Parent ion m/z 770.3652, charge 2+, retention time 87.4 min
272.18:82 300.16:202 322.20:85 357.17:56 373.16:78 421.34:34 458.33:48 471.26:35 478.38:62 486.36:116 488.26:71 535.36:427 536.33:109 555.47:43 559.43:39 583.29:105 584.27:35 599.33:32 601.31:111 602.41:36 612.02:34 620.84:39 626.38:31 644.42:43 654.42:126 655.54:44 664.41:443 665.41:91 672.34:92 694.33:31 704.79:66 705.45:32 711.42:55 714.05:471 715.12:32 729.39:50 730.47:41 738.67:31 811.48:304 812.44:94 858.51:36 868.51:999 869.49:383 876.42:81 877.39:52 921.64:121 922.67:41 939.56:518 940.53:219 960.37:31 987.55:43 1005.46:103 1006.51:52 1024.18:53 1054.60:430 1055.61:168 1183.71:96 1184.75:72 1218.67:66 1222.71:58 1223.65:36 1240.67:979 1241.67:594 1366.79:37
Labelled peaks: 322.20 [y2 +FR], 421.34 [y3 +V], 478.38 [y4 +G], 535.36 [y5 +G], 664.41 [y6 +E], 811.48 [y7 +F], 868.51 [y8 +G], 939.56 [y9 +A], 1054.60 [y10 +D], 1183.71 [y11 +E], 1240.67 [y12 +G], 620.84 [y12^2], 714.05 [y13^2 +W], 300.16 [b2 +LW], 357.17 [b3 +G], 486.36 [b4 +E], 601.31 [b5 +D], 672.34 [b6 +A], 729.39 [b7 +G], 876.42 [b8 +F], 1005.46 [b9 +E], 1218.67 [b12 +GGV], 1222.71 [y12-18], 583.29 [b5-18], 654.42 [b6-18], 711.42 [b7-18], 858.51 [b8-18], 987.55 [b9-18], 272.18 [a2], 458.33 [a4], 644.42 [a6], 536.33 [y5 isotope], 602.41 [b5 isotope], 655.54 [b6-18 isotope], 665.41 [y6 isotope], 812.44 [y7 isotope], 869.49 [y8 isotope], 877.39 [b8 isotope], 940.53 [y9 isotope], 1006.51 [b9 isotope], 1055.61 [y10 isotope], 1184.75 [y11 isotope], 1241.67 [y12 isotope]
Plausible peptides:
1. LWGEDAGFEGGVFR - almost certain
Mods: none; Molecular formula: C71H98N18O21; Theoretical neutral mass: 1538.7154 Da; Mass error: +0.3 ppm; Intensity explained: 90%; Cleavages seen: 12 of 13; Source protein: Pyruvate dehydrogenase (Lipoamide) e1-beta chain (pdhB, Q601D8); Position in protein: 31-44; Protein's organism: Mesomycoplasma hyopneumoniae; Observed mass: 1538.716 Da; Order taken from the database: F13-R14

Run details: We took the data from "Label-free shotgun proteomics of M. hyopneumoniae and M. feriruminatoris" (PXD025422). The study's record names Mesomycoplasma hyopneumoniae 232 and Mycoplasma feriruminatoris. The sample: strain: 232; material: cells; medium: Hayflick medium without glucose with 0.5% sodium pyruvate; time: 48 h growth. The proteins underwent trypsin digestion. MS/MS on LTQ Orbitrap Velos, fragmentation by CID. Fragment m/z values are accurate only to about 0.5.